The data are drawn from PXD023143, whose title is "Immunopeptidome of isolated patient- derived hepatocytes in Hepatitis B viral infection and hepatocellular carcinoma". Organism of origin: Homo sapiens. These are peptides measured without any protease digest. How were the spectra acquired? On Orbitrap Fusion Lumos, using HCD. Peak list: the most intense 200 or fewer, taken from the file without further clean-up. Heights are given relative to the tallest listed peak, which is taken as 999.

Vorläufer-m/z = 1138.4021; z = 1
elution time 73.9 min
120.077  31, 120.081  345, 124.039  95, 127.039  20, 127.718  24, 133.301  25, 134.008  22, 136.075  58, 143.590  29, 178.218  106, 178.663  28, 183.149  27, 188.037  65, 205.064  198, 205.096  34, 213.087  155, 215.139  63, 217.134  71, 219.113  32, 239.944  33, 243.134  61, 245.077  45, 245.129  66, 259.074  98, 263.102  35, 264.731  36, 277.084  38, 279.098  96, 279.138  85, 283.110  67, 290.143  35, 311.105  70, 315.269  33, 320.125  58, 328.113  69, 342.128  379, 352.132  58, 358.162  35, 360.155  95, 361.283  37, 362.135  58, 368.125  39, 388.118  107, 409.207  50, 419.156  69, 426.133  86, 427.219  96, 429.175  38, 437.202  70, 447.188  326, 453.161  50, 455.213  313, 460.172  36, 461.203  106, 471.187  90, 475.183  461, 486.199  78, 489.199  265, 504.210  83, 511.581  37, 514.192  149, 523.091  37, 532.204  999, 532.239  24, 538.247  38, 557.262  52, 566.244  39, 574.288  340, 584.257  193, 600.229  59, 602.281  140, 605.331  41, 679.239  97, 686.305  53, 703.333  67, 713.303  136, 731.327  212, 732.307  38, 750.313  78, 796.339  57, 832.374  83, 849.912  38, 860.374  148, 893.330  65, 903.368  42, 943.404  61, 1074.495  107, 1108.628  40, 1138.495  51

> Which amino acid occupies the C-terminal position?
Tyrosine (Y)

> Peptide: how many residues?
Its length is 9 residues.

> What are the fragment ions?
460.172: y3, 213.087: b2, 328.113: b3, 475.183: b4, 532.204: b5, 679.239: b6, 279.098: y2-H2O, 600.229: y5-CH4SO, 514.192: b5-H2O, 893.330: b8-CH4SO, 447.188: a4, 504.210: a5, 320.125: internal-DFG, 352.132: internal-FGM[Oxidation], 368.125: internal-GM[Oxidation]Y, 426.133: internal-M[Oxidation]YD, 120.081: imm. F, 136.075: imm. Y

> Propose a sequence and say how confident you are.
[Gln->pyro-Glu]-QTDFGM[Oxidation]YDY
How sure: 99%